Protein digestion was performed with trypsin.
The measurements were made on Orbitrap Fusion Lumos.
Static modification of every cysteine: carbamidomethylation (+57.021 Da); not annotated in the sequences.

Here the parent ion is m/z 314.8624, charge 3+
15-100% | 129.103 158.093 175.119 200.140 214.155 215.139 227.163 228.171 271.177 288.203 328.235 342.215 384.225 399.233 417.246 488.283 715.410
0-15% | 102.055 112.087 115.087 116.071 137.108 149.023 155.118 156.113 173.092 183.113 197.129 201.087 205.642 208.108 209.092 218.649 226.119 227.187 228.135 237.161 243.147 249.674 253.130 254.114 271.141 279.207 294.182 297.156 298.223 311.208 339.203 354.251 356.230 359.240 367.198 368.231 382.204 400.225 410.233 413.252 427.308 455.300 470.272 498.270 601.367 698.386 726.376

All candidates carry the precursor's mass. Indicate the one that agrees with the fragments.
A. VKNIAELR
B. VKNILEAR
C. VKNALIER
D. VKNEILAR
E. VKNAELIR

Option A.

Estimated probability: 99%
Marked peaks: y1 at 175.119 | y2 at 288.203 | y3 at 417.246 | y4 at 488.283 | y5 at 601.367 | y6 at 715.410 | b2 at 228.171 | b3 at 342.215 | b4 at 455.300 | y1-NH3 at 158.093 | y2-NH3 at 271.177 | y3-H2O at 399.233 | y4-H2O at 470.272 | y6-NH3 at 698.386 | y7-H2O^2+ at 413.252 | int. AE-CO at 173.092 | int. NI-CO at 200.140 | int. AE at 201.087 | int. NI at 228.135 | int. KN at 243.147 | int. KNI at 356.230 | Imm-E at 102.055 | Imm-R-NH3 at 112.087